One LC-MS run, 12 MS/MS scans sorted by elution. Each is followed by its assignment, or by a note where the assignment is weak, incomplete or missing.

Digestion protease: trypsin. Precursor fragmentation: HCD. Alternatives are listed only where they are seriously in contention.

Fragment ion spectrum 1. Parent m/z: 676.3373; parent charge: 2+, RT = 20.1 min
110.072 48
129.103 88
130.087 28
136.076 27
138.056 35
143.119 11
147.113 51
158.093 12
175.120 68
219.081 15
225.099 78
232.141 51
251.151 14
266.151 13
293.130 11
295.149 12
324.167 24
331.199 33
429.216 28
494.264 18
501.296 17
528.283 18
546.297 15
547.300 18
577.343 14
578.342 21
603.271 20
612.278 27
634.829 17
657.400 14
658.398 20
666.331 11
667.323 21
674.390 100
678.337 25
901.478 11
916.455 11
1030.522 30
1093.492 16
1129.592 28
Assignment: AM[Oxidation]NAAGQVVYPSK, 90%
Chemical formula: C58H94N16O19S
Error: -0.1 ppm
Annotation: 129.103 is y1-H2O+, 130.087 is y1-NH3+, 136.076 is Imm-Y, 147.113 is y1+, 219.081 is b2+, 331.199 is y3+, 494.264 is y4+, 667.323 is prec-H2O++, 674.390 is y6-H2O+

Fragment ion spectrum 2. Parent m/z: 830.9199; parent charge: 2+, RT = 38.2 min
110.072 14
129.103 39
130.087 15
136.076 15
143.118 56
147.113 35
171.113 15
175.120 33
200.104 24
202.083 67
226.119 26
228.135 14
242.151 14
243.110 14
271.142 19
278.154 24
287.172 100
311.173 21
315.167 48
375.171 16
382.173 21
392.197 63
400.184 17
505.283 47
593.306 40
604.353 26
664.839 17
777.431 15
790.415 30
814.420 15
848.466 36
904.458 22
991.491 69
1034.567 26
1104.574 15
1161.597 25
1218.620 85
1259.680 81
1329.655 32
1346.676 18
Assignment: SGGIQGGISNGEVINMK, 99%
Chemical formula: C68H117N21O25S
Error: +0.1 ppm
Annotation: 129.103 is y1-H2O+, 130.087 is y1-NH3+, 143.118 is int. GI-CO, 147.113 is y1+, 171.113 is int. GI, 202.083 is b3+, 228.135 is int. IN, 242.151 is int. IQ, 243.110 is int. QGG, 278.154 is y2+, 287.172 is a4+, 315.167 is b4+, 375.171 is y3-NH3+, 392.197 is y3+, 400.184 is int. NGEV, 505.283 is y4+, 604.353 is y5+, 664.839 is y13-H2O++, 790.415 is y7+, 904.458 is y8+, 991.491 is y9+, 1104.574 is y10+, 1161.597 is y11+, 1218.620 is y12+, 1329.655 is y13-NH3+, 1346.676 is y13+

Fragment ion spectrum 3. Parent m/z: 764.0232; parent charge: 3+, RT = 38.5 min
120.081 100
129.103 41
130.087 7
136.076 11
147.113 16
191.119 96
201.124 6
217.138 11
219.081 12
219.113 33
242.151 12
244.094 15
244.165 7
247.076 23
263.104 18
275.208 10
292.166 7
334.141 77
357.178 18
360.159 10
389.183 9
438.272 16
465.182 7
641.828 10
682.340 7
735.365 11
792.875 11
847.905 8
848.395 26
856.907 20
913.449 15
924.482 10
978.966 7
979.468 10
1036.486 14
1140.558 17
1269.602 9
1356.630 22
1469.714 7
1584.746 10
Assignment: AFDMIQDLSESENKEDYKK, 99%
Chemical formula: C98H152N24O37S
Error: +0.3 ppm
Annotation: 120.081 is Imm-F, 129.103 is y1-H2O+, 130.087 is y1-NH3+, 136.076 is Imm-Y, 147.113 is y1+, 191.119 is a2+, 201.124 is int. LS, 219.081 is int. DM-CO, 219.113 is b2+, 242.151 is int. IQ, 244.094 is int. QD, 247.076 is int. DM, 263.104 is int. FD, 275.208 is y2+, 292.166 is int. YK, 334.141 is b3+, 357.178 is int. IQD, 360.159 is int. DMI, 438.272 is y3+, 465.182 is b4+, 682.340 is y5+, 735.365 is y12++, 792.875 is y13++, 847.905 is y14-H2O++, 848.395 is y14-NH3++, 856.907 is y14++, 913.449 is y15++, 924.482 is y7+, 978.966 is y16++, 979.468 is y16++ 13C, 1036.486 is y17++, 1140.558 is y9+, 1269.602 is y10+, 1356.630 is y11+, 1469.714 is y12+, 1584.746 is y13+

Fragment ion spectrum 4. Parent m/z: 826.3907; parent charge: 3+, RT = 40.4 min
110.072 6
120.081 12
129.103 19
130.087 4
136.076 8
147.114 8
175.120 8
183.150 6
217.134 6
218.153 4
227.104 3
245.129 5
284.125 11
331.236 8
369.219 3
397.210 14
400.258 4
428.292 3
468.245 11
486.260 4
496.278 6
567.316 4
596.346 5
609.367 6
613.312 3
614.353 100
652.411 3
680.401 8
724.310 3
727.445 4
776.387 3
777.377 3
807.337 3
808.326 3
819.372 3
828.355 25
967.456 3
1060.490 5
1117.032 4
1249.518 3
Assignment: FPLGEVSLQEKEEEEEEEQAK, 90%
Chemical formula: C106H165N25O43
Error: +0.4 ppm
Annotation: 120.081 is Imm-F, 129.103 is y1-H2O+, 130.087 is y1-NH3+, 147.114 is y1+, 217.134 is a2+, 218.153 is y2+, 245.129 is b2+, 777.377 is y20+++, 967.456 is y16++, 1060.490 is y18++, 1117.032 is y19++, 1249.518 is y10+

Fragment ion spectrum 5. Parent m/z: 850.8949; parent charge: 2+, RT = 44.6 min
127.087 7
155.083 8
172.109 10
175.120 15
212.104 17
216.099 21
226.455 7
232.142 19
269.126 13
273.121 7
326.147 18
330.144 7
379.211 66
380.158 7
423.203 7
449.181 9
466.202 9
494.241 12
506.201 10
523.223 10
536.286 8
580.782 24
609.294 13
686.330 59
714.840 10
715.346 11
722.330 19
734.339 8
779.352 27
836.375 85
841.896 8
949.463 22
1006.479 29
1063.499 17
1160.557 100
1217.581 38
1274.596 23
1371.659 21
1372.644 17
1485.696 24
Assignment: SQGGPGGPGGLGGPMDFGR, 99%
Chemical formula: C71H109N23O24S
Error: +0.9 ppm
Annotation: 127.087 is int. GP-CO, 155.083 is int. GP, 175.120 is y1+, 212.104 is int. GGP, 216.099 is b2+, 232.142 is y2+, 269.126 is int. GGPG, 273.121 is b3+, 330.144 is b4+, 379.211 is y3+, 423.203 is int. PGGPGG, 466.202 is b6-H2O+, 494.241 is y4+, 523.223 is b7-H2O+, 580.782 is y12++, 609.294 is y13++, 686.330 is y15++, 714.840 is y16++, 715.346 is y16++ 13C, 722.330 is y6+, 734.339 is y17-H2O++, 779.352 is y7+, 836.375 is y8+, 841.896 is prec-H2O++, 949.463 is y9+, 1006.479 is y10+, 1063.499 is y11+, 1160.557 is y12+, 1217.581 is y13+, 1274.596 is y14+, 1371.659 is y15+, 1485.696 is y17+

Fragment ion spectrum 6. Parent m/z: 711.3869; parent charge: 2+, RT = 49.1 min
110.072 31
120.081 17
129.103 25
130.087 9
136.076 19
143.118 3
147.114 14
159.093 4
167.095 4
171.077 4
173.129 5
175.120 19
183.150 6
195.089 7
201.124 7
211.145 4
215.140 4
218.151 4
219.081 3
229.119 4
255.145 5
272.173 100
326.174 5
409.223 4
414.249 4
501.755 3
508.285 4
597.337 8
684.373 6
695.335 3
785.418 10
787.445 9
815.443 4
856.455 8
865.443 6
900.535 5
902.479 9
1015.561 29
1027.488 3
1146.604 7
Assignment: KGVADFLQEVTSK, 60%; something unlisted, 40%
Annotation: 120.081 is Imm-F, 129.103 is y1-H2O+, 130.087 is y1-NH3+, 147.114 is y1+

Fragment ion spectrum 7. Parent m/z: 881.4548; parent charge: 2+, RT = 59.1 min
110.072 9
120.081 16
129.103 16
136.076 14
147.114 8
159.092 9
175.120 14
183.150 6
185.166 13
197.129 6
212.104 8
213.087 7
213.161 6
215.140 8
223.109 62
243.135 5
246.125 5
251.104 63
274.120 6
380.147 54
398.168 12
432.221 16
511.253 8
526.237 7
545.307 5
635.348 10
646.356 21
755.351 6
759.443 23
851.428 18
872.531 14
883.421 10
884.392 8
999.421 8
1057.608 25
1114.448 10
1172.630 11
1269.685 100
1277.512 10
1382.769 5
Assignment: SYELPDGQIITIGAER, 99%
Chemical formula: C77H124N20O27
Error: +0.3 ppm
Annotation: 136.076 is Imm-Y, 175.120 is y1+, 197.129 is int. IT-H2O, 213.087 is int. PD, 215.140 is int. IT, 223.109 is a2+, 243.135 is int. EL, 251.104 is b2+, 380.147 is b3+, 398.168 is int. PDGQ, 432.221 is y4+, 511.253 is int. PDGQI, 545.307 is y5+, 635.348 is y12++, 646.356 is y6+, 759.443 is y7+, 872.531 is y8+, 1057.608 is y10+, 1172.630 is y11+, 1269.685 is y12+, 1382.769 is y13+

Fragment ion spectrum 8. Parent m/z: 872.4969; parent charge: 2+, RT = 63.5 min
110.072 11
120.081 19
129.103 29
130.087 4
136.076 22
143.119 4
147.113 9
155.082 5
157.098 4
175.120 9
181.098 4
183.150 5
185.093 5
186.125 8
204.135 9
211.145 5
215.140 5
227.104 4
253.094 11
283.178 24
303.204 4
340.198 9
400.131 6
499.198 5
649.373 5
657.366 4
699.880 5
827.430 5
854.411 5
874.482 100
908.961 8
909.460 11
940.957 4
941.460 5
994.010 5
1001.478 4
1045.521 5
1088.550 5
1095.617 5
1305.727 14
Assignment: VGPGKPLFDAIFQAVGK, 90%
Chemical formula: C83H130N20O21
Error: +4.2 ppm
Annotation: 120.081 is Imm-F, 129.103 is a2+, 130.087 is y1-NH3+, 147.113 is y1+, 157.098 is b2+, 186.125 is y2-H2O+, 204.135 is y2+, 283.178 is int. PGK, 303.204 is y3+, 340.198 is int. GPGK, 649.373 is y6+, 657.366 is int. PLFDAI, 1095.617 is b11+, 1305.727 is y12+

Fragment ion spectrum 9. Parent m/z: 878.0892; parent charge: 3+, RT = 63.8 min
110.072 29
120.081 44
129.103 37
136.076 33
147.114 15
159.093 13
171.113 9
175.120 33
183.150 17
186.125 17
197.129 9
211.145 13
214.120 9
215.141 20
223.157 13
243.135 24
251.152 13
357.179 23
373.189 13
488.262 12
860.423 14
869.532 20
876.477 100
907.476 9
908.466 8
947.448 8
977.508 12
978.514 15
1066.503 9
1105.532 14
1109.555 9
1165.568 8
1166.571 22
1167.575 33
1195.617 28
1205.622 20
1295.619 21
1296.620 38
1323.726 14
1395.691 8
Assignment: QPEHVMTFLLAEMGTSGSLDGQQR, 60%; something unlisted, 40%
Annotation: 110.072 is Imm-H, 120.081 is Imm-F, 175.120 is y1+, 488.262 is y4+, 860.423 is y8+, 1066.503 is b9-NH3+, 1105.532 is y11+

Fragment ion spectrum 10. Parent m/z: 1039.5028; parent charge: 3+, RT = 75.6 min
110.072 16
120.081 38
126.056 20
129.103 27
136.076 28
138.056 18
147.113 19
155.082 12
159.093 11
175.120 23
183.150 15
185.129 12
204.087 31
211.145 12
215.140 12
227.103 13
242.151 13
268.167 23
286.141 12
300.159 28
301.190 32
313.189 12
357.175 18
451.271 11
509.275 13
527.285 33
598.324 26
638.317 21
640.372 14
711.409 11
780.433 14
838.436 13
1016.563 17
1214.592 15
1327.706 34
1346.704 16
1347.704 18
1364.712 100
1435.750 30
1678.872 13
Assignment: ATIANMSPEYGATMGFFPVDHVTLDYLR, 90%
Chemical formula: C141H210N34O42S2
Error: +2.6 ppm
Annotation: 110.072 is Imm-H, 120.081 is Imm-F, 136.076 is Imm-Y, 155.082 is b2-H2O+, 175.120 is y1+, 268.167 is b3-H2O+, 451.271 is y3+, 780.433 is y6+, 1016.563 is y8+, 1214.592 is y21++, 1327.706 is y11+, 1678.872 is y14+

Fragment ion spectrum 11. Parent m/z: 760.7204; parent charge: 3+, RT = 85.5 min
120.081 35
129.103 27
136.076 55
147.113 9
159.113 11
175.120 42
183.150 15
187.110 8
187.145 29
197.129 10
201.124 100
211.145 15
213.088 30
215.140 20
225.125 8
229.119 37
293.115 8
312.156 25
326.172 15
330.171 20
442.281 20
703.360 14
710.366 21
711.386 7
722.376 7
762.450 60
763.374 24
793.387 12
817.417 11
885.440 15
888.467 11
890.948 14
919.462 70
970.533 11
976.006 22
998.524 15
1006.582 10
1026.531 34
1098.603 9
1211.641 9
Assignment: DITLGFVDLLRDDFIEQDR, 90%
Chemical formula: C101H158N26O34
Error: -1.8 ppm
Annotation: 120.081 is Imm-F, 175.120 is y1+, 187.145 is int. IT-CO, 197.129 is int. IT-H2O, 201.124 is a2+, 215.140 is int. IT, 229.119 is b2+, 312.156 is b3-H2O+, 330.171 is b3+, 710.366 is y11++, 817.417 is y13++, 890.948 is y14++, 919.462 is y15++, 976.006 is y16++, 1026.531 is y17++

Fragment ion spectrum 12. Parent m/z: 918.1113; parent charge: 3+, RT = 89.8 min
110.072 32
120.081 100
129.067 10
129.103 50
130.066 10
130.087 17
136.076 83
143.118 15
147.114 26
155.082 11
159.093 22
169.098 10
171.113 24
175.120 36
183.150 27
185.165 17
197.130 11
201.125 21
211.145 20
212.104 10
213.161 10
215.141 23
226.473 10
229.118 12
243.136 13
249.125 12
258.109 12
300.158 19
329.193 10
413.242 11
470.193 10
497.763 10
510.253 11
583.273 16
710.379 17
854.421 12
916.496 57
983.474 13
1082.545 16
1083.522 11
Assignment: NPEEIPWAEAGAEYIVESTGVFTDK, 90%
Chemical formula: C124H182N28O43
Error: +7.4 ppm
Annotation: 120.081 is Imm-F, 129.103 is y1-H2O+, 130.087 is y1-NH3+, 136.076 is Imm-Y, 147.114 is y1+, 159.093 is Imm-W, 212.104 is b2+, 258.109 is int. EAG, 470.193 is b4+, 510.253 is y4+, 583.273 is b5+, 854.421 is y8+, 983.474 is y9+, 1082.545 is y10+